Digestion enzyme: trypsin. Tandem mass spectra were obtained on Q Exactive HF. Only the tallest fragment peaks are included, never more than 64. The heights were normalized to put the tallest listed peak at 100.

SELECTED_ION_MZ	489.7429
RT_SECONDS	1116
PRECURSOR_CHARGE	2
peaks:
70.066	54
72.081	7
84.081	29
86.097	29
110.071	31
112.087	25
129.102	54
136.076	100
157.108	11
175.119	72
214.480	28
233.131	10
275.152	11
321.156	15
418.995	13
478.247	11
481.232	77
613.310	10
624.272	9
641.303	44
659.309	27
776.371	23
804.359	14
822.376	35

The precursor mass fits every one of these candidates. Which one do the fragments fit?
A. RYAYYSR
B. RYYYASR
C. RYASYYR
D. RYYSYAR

C, namely RYASYYR.

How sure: firm
Peak labels: 136.076 immonium Y; 481.232 prec-NH3 2+; 175.119 y1; 641.303 b5; 822.376 y6; 659.309 y5; 112.087 immonium R-NH3; 776.371 a6; 321.156 b5 2+; 804.359 b6; 478.247 b4; 157.108 y1-H2O; 613.310 a5; 624.272 b5-NH3